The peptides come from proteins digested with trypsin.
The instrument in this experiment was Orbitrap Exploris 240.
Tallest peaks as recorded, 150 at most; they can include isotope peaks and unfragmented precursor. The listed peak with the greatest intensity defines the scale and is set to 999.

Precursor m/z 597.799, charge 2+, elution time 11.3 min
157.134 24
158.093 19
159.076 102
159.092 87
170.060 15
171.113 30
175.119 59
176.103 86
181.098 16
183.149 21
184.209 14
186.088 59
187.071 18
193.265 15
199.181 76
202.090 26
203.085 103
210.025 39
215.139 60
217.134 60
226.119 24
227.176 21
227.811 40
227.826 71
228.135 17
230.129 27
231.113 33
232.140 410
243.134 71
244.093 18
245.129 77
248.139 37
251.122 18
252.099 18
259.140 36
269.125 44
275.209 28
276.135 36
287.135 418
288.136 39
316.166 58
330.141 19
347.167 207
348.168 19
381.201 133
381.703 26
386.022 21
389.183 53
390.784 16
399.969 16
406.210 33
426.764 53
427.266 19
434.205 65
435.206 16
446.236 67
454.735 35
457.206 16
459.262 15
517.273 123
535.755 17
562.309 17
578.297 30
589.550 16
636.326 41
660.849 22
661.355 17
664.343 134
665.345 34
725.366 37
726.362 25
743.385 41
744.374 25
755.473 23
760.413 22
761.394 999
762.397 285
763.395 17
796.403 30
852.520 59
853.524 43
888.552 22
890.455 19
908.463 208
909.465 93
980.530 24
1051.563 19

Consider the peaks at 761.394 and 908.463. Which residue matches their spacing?
Difference 147.069, in line with phenylalanine (F) (residue mass 147.068).

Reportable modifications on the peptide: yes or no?
Yes. On the peptide: deamidation on N9.

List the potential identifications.
1. TGQFPFAVN[Deamidated]GR: almost certain

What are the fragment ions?
175.12 -> y1; 232.14 -> y2; 347.17 -> y3; 446.24 -> y4; 517.27 -> y5; 259.14 -> y5++; 664.34 -> y6; 761.39 -> y7; 381.20 -> y7++; 908.46 -> y8; 454.74 -> y8++; 159.08 -> b2; 287.14 -> b3; 434.21 -> b4; 158.09 -> y1-NH3; 330.14 -> y3-NH3; 744.37 -> y7-NH3; 269.13 -> b3-H2O; 406.21 -> a4; 171.11 -> AV internal; 186.09 -> GQ internal; 217.13 -> FP-CO internal; 245.13 -> FP internal; 248.14 -> QF-CO internal; 276.14 -> QF internal; 316.17 -> PFA internal; 288.14 -> b3 iso1; 348.17 -> y3 iso1; 381.70 -> y7++ iso1; 435.21 -> b4 iso1; 665.35 -> y6 iso1; 762.40 -> y7 iso1; 763.40 -> y7 iso2; 909.47 -> y8 iso1

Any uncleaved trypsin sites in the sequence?
Count: 0.

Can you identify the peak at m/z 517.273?
The identity of the m/z 517.273 peak is y5: the last 5 residues (AVNGR), charge 1+.

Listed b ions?
b2, b3 and b4.

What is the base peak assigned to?
What appears at m/z 761.394 is y7, namely the last 7 residues (PFAVNGR), charge 1+.